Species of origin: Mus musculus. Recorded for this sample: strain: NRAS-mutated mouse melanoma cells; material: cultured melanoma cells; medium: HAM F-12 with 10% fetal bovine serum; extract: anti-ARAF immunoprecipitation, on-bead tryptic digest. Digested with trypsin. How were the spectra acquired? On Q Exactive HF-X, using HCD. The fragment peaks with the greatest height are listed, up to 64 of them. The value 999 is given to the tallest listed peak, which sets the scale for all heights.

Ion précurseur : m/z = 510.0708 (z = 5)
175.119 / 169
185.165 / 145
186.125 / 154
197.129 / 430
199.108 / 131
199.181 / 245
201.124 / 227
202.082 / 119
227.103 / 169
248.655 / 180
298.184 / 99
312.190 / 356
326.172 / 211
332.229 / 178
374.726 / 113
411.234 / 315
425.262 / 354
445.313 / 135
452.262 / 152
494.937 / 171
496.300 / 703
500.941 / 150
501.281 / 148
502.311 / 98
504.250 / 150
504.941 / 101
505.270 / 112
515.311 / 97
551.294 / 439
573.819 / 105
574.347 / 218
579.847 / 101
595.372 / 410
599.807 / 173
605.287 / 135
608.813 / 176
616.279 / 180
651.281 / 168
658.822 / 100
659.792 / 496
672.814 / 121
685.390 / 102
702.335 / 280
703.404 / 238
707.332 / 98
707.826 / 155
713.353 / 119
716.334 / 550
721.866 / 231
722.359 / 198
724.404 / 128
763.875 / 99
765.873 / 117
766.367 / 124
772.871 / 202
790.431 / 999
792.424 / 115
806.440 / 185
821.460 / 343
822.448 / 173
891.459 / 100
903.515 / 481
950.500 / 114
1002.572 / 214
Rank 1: LSNADIHGVHSENGLVLSEELGKK [good, 90%]
Formula: C109H180N32O38 | Calculated monoisotopic mass: 2545.3136 Da | Matched intensity: 28% | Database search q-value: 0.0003 | Protein: OTU domain-containing protein 4 (Otud4, B2RRE7) | Protein positions: 299-322 | Protein's organism: Mus musculus | Neutral mass: 2545.318 Da
Fragment matches:
201.124 → b2
332.229 → y3
445.313 → y4
452.262 → y8(2+)
685.390 → y6-H2O
703.404 → y6
707.332 → b14-H2O(2+)
707.826 → b14-NH3(2+)
716.334 → b14(2+)
763.875 → b15-H2O(2+)
772.871 → b15(2+)
790.431 → y7
903.515 → y8
1002.572 → y9